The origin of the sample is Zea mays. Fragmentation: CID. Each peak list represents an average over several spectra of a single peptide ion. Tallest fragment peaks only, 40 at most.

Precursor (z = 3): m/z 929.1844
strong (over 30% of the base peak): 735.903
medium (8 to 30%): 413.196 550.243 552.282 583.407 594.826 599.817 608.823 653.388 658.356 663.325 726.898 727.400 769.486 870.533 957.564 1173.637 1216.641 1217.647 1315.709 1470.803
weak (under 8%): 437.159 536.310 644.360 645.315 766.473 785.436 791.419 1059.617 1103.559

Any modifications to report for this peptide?
No modification to report.

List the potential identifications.
TDGYLIKPQSLVPSLDTSTWPLLLK (confidence 99%)

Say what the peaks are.
413.196 -> int(PSLD), 437.159 -> b(4), 550.243 -> b(5), 552.282 -> b(10)(2+), 583.407 -> y(5), 599.817 -> b(11)-18(2+), 608.823 -> b(11)(2+), 645.315 -> b(6)-18, 658.356 -> b(12)(2+), 663.325 -> b(6), 726.898 -> y(13)-18(2+), 727.400 -> y(13)-18(2+)+i, 735.903 -> y(13)(2+), 769.486 -> y(6), 785.436 -> y(14)(2+), 791.419 -> b(7), 870.533 -> y(7), 957.564 -> y(8), 1103.559 -> b(10), 1173.637 -> y(10), 1216.641 -> b(11), 1217.647 -> b(11)+i, 1315.709 -> b(12), 1470.803 -> y(13)